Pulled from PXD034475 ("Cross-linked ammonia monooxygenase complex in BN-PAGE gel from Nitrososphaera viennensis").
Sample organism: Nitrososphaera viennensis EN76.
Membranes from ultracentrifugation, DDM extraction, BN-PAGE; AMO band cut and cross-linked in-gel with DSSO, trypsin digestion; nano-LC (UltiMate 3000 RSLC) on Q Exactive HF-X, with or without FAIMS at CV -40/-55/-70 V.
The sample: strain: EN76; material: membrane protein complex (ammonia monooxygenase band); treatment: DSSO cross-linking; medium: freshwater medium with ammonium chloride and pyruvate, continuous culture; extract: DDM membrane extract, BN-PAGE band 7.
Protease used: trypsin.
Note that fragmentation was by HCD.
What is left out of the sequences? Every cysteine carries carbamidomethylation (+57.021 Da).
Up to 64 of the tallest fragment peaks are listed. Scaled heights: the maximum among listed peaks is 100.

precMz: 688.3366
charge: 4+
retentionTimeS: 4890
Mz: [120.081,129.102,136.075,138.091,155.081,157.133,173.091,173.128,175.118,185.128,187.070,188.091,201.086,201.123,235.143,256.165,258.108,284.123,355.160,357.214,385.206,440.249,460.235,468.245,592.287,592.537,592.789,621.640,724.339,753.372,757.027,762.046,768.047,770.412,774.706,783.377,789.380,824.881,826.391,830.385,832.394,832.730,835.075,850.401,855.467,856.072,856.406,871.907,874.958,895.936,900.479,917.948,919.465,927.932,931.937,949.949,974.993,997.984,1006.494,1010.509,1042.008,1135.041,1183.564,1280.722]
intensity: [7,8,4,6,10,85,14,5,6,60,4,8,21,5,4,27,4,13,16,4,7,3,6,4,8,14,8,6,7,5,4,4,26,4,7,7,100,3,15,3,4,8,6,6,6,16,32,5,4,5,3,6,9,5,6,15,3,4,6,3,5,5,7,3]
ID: ALAEPGEAIGVVTAQSIGEPGTQM(ox)TLR, carrying a calcium ion in place of two protons (+37.947 Da) at an undetermined site
Est. probability: 30%
Alternatives: ALAEPGEAIGVVTAQSIGEP(ox)GTQMTLR plus a calcium ion in place of two protons (+37.947 Da), site not determined 10%; none of these 60%
Fragment matches under the best match: y1 at 175.12 | y8 at 919.47 | y8++ at 460.24 | y16++ at 871.91 | y18++ at 949.95 | y19++ at 1006.49 | y20++ at 1042.01 | y22++ at 1135.04 | y23++ at 1183.56 | b2 at 185.13 | b3 at 256.17 | b4 at 385.21 | y8-CH4SO at 855.47 | y18-CH4SO++ at 917.95 | y19-NH3++ at 997.98 | a2 at 157.13 | a4 at 357.21 | int GEA at 258.11 | int EPG at 284.12 | int AEPG at 355.16 | int PGEAI at 468.25